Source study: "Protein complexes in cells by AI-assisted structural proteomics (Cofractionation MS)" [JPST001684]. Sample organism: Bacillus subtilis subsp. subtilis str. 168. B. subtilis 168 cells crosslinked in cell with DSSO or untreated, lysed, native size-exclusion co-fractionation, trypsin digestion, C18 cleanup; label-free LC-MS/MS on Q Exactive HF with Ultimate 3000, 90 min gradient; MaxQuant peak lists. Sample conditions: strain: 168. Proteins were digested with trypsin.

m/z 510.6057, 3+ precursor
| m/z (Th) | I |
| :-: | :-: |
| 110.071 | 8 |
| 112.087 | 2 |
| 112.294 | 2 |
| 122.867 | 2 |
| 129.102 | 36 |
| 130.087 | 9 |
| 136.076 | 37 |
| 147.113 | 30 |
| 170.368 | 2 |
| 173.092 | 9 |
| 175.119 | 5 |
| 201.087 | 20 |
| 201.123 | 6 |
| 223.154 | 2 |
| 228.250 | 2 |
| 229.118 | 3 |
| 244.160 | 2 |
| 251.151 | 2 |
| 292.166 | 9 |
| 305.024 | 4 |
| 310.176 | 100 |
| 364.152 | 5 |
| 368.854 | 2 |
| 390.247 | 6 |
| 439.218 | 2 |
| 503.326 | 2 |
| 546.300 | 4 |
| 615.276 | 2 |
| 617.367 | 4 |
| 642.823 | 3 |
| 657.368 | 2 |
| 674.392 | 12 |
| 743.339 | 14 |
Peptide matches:
* VEDRDQIGNISRK (0.99)
Molecular formula: C62H108N22O23; Error: -0.3 ppm; Bond coverage: 8 of 12; From protein: Rifampicin phosphotransferase (rph, O34309); Observed mass: 1528.795 Da; Residues the ladder does not order: V1-E2, D3-D5, S11-R12
Peaks accounted for:
mz,ion
147.113,y1+
390.247,y3+
503.326,y4+
617.367,y5+
674.392,y6+
229.118,b2+
615.276,b5+
743.339,b6+
129.102,y1-H2O+
130.087,y1-NH3+
657.368,y6-NH3+
201.123,a2+
112.087,immonium R-NH3